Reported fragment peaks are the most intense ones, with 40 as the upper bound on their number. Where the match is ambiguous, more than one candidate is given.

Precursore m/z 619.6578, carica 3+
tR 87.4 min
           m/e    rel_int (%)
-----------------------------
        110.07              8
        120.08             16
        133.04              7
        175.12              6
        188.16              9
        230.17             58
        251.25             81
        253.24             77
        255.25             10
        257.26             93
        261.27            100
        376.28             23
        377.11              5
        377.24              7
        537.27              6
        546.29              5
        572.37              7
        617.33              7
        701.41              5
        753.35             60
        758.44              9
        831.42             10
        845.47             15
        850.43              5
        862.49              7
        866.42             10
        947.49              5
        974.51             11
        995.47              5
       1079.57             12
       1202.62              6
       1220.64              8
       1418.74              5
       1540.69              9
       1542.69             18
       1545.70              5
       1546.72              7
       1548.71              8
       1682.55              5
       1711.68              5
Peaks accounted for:
376.28  y1
862.49  y6
377.24  b1
537.27  b2
753.35  b4
866.42  b5
995.47  b6
572.37  y3-NH3
701.41  y4-NH3
758.44  y5-NH3
845.47  y6-NH3
974.51  y7-NH3
1202.62  y9-NH3
377.11  internal C[Carbamidomethyl]TD
120.08  immonium F
133.04  immonium C(cam)
230.17  whole tag
Peptide candidates:
1. [TMT6plex]-FC[Carbamidomethyl]TDIESGEGRK[TMT6plex] (secure, 99%)
Mods: a TMT 6/10/11-plex tag on the N-terminus, carbamidomethylation on C2 and a TMT 6/10/11-plex tag on K12
Formula: C73[13C]8H131N19[15N]2O26S
From protein: Golgi apparatus protein 1 (MGAL_10B091160, A0A8B6HJY5)
Taxon: Mytilus galloprovincialis
Neutral mass: 1855.952 Da
Stretches of unproven order: T3-D4, S7-R11

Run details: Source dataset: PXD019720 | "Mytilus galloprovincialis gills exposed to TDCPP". The specimen is from Mytilus galloprovincialis. The sample: run type: fraction series; material: gills; mixed conditions: control, solvent control (acetone) and TDCPP 10 µg/L at 7 and 28 days; extract: high pH reversed-phase peptide fraction; fraction: fraction 4. enzyme=trypsin. These spectra were measured on LTQ Orbitrap Elite.